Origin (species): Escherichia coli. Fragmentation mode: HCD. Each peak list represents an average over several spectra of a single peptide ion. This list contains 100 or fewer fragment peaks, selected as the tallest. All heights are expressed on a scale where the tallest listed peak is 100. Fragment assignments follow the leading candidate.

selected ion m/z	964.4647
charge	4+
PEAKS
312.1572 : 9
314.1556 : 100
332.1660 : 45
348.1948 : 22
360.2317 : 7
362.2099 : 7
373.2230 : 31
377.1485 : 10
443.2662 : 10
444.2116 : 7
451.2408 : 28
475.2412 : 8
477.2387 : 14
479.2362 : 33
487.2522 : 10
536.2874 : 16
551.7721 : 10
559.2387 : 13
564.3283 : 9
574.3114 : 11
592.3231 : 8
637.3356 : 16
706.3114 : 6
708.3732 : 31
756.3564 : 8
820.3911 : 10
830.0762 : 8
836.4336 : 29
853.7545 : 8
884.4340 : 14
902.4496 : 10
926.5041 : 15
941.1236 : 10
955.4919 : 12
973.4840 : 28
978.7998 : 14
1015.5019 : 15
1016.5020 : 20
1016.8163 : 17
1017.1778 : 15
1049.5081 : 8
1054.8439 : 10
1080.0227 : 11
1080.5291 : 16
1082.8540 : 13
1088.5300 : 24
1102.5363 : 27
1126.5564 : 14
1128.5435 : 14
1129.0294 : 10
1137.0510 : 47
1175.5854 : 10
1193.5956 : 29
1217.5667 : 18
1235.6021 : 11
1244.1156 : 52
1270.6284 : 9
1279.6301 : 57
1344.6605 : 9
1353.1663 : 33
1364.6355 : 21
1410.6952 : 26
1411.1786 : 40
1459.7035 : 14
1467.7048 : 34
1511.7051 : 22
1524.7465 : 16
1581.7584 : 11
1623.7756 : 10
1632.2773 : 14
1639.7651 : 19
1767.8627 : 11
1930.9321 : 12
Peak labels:
373.2230  y3
536.2874  y4
637.3356  y5
708.3732  y6
836.4336  y7
487.2522  y8^2
1102.5363  y9
551.7721  y9^2
1217.5667  y10
1364.6355  y11
1511.7051  y12
756.3564  y12^2
1639.7651  y13
820.3911  y13^2
1767.8627  y14
884.4340  y14^2
1930.9321  y15
1015.5019  y16^2
1080.0227  y17^2
1137.0510  y18^2
1193.5956  y19^2
1244.1156  y20^2
1279.6301  y21^2
1353.1663  y22^2
902.4496  y22^3
1467.7048  y24^2
978.7998  y24^3
1016.5020  y25^3
1581.7584  y26^2
1054.8439  y26^3
1632.2773  y27^2
1088.5300  y27^3
332.1660  b3
479.2362  b4
592.3231  b5
955.4919  y8-H2O
1235.6021  y20-NH3^2
1270.6284  y21-H2O^2
1344.6605  y22-NH3^2
1623.7756  y27-NH3^2
314.1556  b3-H2O
574.3114  b5-H2O
451.2408  a4
564.3283  a5
348.1948  int(TVF)
360.2317  int(VFI)
362.2099  int(FIT)
377.1485  int(NDF)
444.2116  int(TDLN)
477.2387  int(FITD)
1080.5291  y17^2+i
Plausible peptides:
* MTVFITDLNDFATINEVYKQFFDEHQATYPTR (0.99)
Modifications: none; Elemental formula: C176H256N42O54S; Bond coverage: 26 of 31; Order not shown by the fragments: M1-V3, N9-D10, P30-R32